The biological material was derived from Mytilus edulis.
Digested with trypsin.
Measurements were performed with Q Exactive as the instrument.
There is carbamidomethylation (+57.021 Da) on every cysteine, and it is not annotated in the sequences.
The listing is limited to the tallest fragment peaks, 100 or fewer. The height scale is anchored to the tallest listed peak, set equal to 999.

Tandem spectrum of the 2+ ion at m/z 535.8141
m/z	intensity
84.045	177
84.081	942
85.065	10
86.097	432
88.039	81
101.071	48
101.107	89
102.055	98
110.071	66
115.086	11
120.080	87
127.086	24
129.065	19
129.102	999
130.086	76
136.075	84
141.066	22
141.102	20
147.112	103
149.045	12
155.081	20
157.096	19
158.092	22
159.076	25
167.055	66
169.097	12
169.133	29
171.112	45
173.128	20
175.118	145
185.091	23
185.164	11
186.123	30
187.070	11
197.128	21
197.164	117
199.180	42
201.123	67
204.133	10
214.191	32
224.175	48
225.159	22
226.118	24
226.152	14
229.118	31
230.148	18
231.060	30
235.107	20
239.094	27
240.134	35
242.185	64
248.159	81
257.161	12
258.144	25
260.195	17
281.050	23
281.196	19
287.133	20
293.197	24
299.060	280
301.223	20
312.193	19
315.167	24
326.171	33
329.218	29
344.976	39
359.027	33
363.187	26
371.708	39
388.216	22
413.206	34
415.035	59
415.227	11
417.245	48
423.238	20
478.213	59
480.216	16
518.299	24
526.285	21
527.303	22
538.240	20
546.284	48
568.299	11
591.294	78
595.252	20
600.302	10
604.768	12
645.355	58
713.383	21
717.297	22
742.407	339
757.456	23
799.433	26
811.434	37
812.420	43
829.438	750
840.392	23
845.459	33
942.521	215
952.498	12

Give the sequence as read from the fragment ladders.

With m/z 535.8141 and charge 2+, the precursor has a neutral mass of 1069.614 Da.

y series, reading in from the C-terminus, initial value water plus a proton (19.018):
y1 175.118: +156.100 = R
y3 417.245: +242.127 = a gap that may be E + L/I, or K + N (this step gives no order)
y4 546.284: +129.039 = E
y5 645.355: +99.071 = V
y6 742.407: +97.052 = P
y7 829.438: +87.031 = S
y8 942.521: +113.083 = L/I
What is left from the last y ion to MH+: 128.10 = K

Beginning at a proton (1.007), read the b ions from the N-terminus:
b2 242.185: +241.178 = a gap that may be K + L/I (this step gives no order)
b3 329.218: +87.033 = S

Reading, N- to C-terminus: KLSPVE[242.127 Da]R (unresolved stretches are given as masses). Read L as L or I.

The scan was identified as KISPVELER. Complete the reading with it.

LE accounts for the 242.127 gap (calc. 242.127).
Whole peptide: calculated 1069.613 Da, measured 1069.614.

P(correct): 0.99
Peak labels:
84.045	imm. E-H2O
84.081	imm. K-NH3
86.097	imm. L/I
101.107	a1
102.055	imm. E
158.092	y1-NH3
175.118	y1
214.191	a2
224.175	b2-H2O
225.159	b2-NH3
242.185	b2
287.133	y2-NH3
301.223	a3
312.193	b3-NH3
326.171	int. PVE
329.218	b3
371.708	y6²⁺
415.227	y7²⁺
417.245	y3
527.303	p-NH3²⁺
546.284	y4
568.299	int. PVELE
645.355	y5
742.407	y6
811.434	y7-H2O
812.420	y7-NH3
829.438	y7
942.521	y8